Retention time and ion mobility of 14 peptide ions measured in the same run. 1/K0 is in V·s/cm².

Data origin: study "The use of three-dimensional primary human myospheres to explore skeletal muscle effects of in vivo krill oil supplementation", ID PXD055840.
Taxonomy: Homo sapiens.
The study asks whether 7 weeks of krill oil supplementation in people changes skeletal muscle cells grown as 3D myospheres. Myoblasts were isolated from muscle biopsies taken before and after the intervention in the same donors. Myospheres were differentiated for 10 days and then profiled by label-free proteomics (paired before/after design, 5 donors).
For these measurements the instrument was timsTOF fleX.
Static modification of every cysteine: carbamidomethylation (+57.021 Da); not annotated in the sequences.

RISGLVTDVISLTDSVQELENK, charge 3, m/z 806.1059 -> 1/K0 0.911, RT 41.7 min
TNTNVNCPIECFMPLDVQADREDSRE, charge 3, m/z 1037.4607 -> 1/K0 0.997, RT 33.7 min
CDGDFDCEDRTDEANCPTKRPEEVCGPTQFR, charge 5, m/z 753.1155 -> 1/K0 0.924, RT 18.3 min
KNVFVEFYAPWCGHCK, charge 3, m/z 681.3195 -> 1/K0 0.916, RT 30.9 min
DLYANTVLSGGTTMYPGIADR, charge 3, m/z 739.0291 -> 1/K0 0.898, RT 34.7 min
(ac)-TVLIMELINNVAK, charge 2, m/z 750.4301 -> 1/K0 1.032, RT 42.3 min
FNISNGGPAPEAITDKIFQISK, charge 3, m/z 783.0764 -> 1/K0 0.893, RT 36.9 min
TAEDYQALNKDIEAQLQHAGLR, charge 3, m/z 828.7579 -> 1/K0 1.040, RT 33.2 min
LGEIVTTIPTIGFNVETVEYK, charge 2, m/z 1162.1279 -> 1/K0 1.231, RT 40.2 min
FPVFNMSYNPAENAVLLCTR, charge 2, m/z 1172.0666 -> 1/K0 1.221, RT 40.3 min
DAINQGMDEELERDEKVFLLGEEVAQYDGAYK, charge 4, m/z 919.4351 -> 1/K0 0.986, RT 40.9 min
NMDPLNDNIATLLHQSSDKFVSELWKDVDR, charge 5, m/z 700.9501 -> 1/K0 0.900, RT 42.0 min
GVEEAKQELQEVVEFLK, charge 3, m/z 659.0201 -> 1/K0 0.860, RT 40.8 min
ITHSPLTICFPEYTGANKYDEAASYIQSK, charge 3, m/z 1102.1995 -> 1/K0 1.074, RT 32.0 min